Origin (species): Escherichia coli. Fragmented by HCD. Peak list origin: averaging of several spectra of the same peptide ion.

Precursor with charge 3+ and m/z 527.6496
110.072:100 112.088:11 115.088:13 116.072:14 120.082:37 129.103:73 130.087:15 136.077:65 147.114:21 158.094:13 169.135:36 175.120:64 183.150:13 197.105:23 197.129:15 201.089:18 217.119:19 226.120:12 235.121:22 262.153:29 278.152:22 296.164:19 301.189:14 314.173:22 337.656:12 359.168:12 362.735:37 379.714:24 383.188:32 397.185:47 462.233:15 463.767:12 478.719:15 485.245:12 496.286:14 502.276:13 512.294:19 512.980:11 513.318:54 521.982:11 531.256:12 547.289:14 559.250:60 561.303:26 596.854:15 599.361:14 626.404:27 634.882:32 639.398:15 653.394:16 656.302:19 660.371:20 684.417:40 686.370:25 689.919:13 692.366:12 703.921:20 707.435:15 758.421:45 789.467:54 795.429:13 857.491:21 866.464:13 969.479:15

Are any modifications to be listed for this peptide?
No.

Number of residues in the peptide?
It contains 16 residues.

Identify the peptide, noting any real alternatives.
GRVAALRVPGGASLTR (confident)

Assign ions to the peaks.
R-NH3 immonium = 112.088; y1-NH3 = 158.094; y1 = 175.120; b2-NH3 = 197.105; b7^2 = 362.735; y8^2 = 379.714; prec-NH3^3 = 521.982; b13^2 = 596.854; y12^2 = 599.361; y13^2 = 634.882; b14^2 = 653.394; y14^2 = 684.417; b15^2 = 703.921; b7-NH3 = 707.435; y8 = 758.421; y9 = 857.491

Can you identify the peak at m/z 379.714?
The peak at m/z 379.714 comes from y8^2, that is, the last 8 residues (PGGASLTR), charge 2+.

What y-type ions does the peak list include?
y1, y8, y9, y12, y13 and y14.

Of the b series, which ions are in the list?
b7, b13, b14 and b15.